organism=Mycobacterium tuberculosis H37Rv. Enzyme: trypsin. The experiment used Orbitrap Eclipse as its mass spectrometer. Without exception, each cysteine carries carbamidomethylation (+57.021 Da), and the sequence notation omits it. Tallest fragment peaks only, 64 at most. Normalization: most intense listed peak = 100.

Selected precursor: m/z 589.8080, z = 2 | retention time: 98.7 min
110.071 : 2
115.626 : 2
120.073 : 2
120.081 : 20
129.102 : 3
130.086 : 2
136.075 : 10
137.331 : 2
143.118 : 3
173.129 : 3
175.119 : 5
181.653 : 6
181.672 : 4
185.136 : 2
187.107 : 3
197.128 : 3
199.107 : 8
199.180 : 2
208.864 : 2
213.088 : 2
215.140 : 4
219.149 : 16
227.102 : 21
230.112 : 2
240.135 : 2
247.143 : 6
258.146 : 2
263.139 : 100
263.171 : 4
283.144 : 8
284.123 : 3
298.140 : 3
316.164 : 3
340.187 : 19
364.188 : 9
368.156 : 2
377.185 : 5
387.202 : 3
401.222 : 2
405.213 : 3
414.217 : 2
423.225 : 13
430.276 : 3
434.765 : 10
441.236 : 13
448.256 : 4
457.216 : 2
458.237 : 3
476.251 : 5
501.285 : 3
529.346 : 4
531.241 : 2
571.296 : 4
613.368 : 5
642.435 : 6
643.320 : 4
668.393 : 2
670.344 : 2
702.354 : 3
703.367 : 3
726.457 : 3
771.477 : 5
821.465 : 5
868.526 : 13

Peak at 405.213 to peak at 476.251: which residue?
The separation is 71.038, consistent with alanine (A) at residue mass 71.037.

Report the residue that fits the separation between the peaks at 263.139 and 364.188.
Taking the difference yields 101.049, in agreement with threonine (T), residue mass 101.048.

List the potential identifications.
* FVSAAPEITPF: confident, 99%

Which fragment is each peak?
120.081 is imm. F; 187.107 is int. VS; 197.128 is int. IT-18; 199.107 is int. TP; 215.140 is int. IT; 219.149 is a2; 227.102 is int. PE; 230.112 is int. SAA; 240.135 is int. AAP; 247.143 is b2; 258.146 is int. VSA; 263.139 is y2; 298.140 is int. APE; 316.164 is b3-18; 340.187 is int. PEI; 364.188 is y3; 387.202 is b4-18; 405.213 is b4; 441.236 is int. PEIT; 448.256 is a5; 458.237 is b5-18; 476.251 is b5; 703.367 is y6